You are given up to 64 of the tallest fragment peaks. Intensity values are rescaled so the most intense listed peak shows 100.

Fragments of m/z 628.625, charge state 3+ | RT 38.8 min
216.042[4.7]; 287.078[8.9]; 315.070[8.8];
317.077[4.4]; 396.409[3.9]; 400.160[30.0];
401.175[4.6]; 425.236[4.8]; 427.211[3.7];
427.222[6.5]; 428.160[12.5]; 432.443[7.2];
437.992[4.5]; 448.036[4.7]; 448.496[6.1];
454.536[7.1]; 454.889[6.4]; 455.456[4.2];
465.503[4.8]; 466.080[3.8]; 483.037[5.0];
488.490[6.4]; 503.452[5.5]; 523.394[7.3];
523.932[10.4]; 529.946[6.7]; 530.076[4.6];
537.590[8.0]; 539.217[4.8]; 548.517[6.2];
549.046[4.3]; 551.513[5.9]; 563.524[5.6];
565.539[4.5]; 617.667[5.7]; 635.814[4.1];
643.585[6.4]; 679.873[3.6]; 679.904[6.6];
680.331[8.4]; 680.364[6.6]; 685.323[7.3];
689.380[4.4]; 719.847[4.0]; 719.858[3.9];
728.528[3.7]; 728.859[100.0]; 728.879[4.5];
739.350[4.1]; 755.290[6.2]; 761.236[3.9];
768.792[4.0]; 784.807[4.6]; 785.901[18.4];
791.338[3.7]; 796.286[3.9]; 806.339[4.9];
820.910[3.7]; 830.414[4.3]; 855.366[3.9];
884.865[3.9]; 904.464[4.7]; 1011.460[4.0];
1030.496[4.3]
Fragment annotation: {"y7": 830.414, "y9 +AE": 1030.496, "y12^2 +TID": 680.331, "y13^2 +P": 728.859, "y14^3 +I": 523.932, "y15^2 +A": 820.910, "b2 +Y(ph)A": 315.070, "b3 +I": 428.160, "b6 +PTI": 739.350, "y13-18^2": 719.847, "a1": 216.042, "a2": 287.078, "a3": 400.160}
Putative IDs:
#1 Y(ph)AIPTIDAEAY(ph)AIGKK: 0.90
Modified residues: phosphorylation on Y1 and phosphorylation on Y11; Elemental formula: C80H128N18O30P2; Theoretical neutral mass: 1882.8519 Da; Backbone bonds with an ion: 7 of 15; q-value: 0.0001; Source protein: E3 ubiquitin-protein ligase RBBP6 (RBBP6, Q7Z6E9); Taxon: Homo sapiens; Precursor neutral mass: 1882.853 Da; Stretches of unproven order: T5-I6, A8-E9, A10-K16

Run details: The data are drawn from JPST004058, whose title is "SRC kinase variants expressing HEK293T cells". The origin of the sample is Homo sapiens. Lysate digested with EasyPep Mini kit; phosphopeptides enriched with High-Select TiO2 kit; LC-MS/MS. Experimental condition: strain: HEK293T; material: cell lysate; extract: TiO2 phosphopeptide enrichment. Digestion protease: trypsin.